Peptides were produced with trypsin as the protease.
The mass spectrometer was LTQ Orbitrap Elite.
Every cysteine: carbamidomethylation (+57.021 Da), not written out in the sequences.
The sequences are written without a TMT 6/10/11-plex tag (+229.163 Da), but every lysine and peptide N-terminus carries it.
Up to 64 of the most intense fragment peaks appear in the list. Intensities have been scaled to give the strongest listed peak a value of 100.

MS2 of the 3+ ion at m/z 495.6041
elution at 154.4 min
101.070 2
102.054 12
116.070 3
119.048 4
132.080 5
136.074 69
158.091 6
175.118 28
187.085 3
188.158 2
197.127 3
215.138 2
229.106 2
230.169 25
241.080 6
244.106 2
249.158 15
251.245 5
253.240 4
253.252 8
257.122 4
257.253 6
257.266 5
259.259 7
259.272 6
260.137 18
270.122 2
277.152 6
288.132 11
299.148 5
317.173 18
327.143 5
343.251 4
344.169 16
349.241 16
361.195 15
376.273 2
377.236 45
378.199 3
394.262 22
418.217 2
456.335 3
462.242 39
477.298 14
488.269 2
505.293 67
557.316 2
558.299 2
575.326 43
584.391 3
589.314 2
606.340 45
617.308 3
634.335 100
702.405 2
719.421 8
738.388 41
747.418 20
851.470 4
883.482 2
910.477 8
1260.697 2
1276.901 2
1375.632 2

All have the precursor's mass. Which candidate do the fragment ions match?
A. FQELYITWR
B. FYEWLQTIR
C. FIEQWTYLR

A, sequence FQELYITWR. For the b and y ions, the match counts are 11 for A, 2 for B and 4 for C.

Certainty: near certain, 99%
Ions assigned: 101.070 -> Q immonium, 102.054 -> E immonium, 136.074 -> Y immonium, 158.091 -> y1-NH3+, 175.118 -> y1+, 197.127 -> IT-H2O internal, 215.138 -> IT internal, 230.169 -> tag ion, 249.158 -> LY-CO internal, 260.137 -> TW-CO internal, 270.122 -> TW-H2O internal, 277.152 -> LY internal, 288.132 -> TW internal, 344.169 -> y2-NH3+, 349.241 -> a1+, 361.195 -> y2+, 377.236 -> b1+, 378.199 -> YIT internal, 462.242 -> y3+, 477.298 -> a2+, 488.269 -> b2-NH3+, 505.293 -> b2+, 557.316 -> y4-H2O+, 558.299 -> y4-NH3+, 575.326 -> y4+, 606.340 -> a3+, 617.308 -> b3-NH3+, 634.335 -> b3+, 719.421 -> a4+, 738.388 -> y5+, 747.418 -> b4+, 851.470 -> y6+, 910.477 -> b5+